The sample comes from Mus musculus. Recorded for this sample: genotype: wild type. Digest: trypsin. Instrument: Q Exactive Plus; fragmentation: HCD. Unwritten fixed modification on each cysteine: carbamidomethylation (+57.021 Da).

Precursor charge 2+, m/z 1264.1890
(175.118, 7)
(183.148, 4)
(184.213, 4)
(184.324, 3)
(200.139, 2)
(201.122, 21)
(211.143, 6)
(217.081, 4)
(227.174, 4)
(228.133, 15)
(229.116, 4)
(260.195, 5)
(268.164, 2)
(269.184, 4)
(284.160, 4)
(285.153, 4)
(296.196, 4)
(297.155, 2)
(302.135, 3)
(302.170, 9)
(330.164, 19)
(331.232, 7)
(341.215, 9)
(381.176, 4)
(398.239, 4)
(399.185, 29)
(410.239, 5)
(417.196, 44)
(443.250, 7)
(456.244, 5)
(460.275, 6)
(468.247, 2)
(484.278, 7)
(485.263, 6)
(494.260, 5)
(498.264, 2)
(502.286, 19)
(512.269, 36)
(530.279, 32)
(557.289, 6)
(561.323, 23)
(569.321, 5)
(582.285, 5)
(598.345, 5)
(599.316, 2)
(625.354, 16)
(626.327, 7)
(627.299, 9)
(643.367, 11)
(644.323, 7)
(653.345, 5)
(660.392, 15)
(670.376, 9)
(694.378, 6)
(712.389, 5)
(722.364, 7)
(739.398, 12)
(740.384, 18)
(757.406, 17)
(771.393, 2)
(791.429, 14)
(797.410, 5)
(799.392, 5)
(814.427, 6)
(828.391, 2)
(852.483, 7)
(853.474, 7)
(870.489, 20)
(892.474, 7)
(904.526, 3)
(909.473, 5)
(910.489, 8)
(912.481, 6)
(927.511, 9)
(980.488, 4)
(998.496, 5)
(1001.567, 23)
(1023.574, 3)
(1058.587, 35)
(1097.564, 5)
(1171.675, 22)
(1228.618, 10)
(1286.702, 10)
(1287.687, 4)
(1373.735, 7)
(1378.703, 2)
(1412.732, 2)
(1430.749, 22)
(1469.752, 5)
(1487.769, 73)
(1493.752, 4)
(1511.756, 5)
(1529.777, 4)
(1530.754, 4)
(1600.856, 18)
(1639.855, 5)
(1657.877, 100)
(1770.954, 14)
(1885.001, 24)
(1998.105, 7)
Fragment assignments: 260.195 [y2] | 331.232 [y3] | 460.275 [y4] | 561.323 [y5] | 660.392 [y6] | 791.429 [y7] | 1001.567 [y9] | 1058.587 [y10] | 1171.675 [y11] | 1286.702 [y12] | 1373.735 [y13] | 1430.749 [y14] | 1487.769 [y15] | 1600.856 [y16] | 1657.877 [y17] | 1770.954 [y18] | 1885.001 [y19] | 201.122 [b2] | 302.170 [b3] | 417.196 [b4] | 530.279 [b5] | 643.367 [b6] | 757.406 [b7] | 870.489 [b8] | 927.511 [b9] | 443.250 [y4-NH3] | 1412.732 [y14-H2O] | 1469.752 [y15-H2O] | 1639.855 [y17-H2O] | 284.160 [b3-H2O] | 399.185 [b4-H2O] | 512.269 [b5-H2O] | 625.354 [b6-H2O] | 739.398 [b7-H2O] | 740.384 [b7-NH3] | 852.483 [b8-H2O] | 910.489 [b9-NH3] | 1023.574 [b10-NH3] | 502.286 [a5] | 183.148 [PL-CO internal] | 200.139 [IN-CO internal] | 211.143 [PL internal] | 217.081 [TD internal] | 227.174 [II internal] | 228.133 [IN internal] | 229.116 [DI internal] | 268.164 [LGP internal] | 285.153 [NIG internal] | 302.135 [TEA internal] | 330.164 [ITD internal] | 341.215 [IIN internal] | 398.239 [INIG internal] | 456.244 [DIIN internal]
ID: SITDIINIGIGGSDLGPLMVTEALK - very high
PTMs: none; Formula: C111H191N27O37S; Calculated mass: 2526.3615 Da; Precursor mass error: +0.8 ppm; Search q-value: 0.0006; Measured neutral mass: 2526.363 Da